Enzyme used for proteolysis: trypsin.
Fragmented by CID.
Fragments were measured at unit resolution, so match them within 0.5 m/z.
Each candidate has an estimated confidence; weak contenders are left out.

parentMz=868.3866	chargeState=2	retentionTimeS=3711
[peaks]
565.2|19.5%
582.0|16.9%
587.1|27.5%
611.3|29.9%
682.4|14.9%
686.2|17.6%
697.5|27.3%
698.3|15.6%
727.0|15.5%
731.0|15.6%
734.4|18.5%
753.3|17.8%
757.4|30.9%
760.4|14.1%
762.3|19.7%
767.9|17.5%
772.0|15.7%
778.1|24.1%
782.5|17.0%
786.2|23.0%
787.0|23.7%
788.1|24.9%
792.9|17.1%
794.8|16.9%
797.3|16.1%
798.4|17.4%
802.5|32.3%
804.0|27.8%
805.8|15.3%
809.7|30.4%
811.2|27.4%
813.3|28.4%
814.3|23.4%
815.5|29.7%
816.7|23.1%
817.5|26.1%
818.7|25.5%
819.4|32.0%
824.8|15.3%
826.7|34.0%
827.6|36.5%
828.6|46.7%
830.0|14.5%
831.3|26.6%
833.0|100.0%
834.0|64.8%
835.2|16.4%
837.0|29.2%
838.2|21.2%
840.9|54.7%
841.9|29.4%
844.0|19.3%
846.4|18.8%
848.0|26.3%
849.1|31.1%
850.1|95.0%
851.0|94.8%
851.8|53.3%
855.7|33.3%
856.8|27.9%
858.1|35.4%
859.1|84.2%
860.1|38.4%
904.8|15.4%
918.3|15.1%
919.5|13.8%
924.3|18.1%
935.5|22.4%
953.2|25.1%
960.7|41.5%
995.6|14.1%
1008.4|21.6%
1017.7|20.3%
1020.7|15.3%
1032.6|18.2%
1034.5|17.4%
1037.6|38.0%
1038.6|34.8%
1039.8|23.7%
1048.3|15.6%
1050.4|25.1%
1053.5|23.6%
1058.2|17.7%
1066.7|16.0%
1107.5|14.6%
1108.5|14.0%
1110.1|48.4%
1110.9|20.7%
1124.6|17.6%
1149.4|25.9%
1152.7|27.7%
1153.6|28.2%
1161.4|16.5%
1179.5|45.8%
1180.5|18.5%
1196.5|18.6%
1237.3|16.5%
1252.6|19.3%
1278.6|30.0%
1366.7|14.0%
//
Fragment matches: y_5 (587.1), y_8 +GC[Carbamidomethyl]M (935.5), y_9 +N[Deamidated] (1050.4), y_10 +E (1179.5), y_11 +V (1278.6), b_6 (686.2), b_10 (1149.4), parent-18(2+) (859.1), y_10+i (1180.5)
Likeliest peptide: VNLMVEN[Deamidated]GC[Carbamidomethyl]MPDLDK
Confidence in the match: 0.95
Alternatives: n/a
Mods: deamidation on N7 and carbamidomethylation on C9
Chemical formula: C71H118N18O26S3
Monoisotopic mass: 1734.7627 Da
Precursor mass error: -2.3 ppm
Share of listed intensity explained: 11%
Bond coverage: 5 of 14
Residues the ladder does not order: V1-M4, G8-M10, P11-K15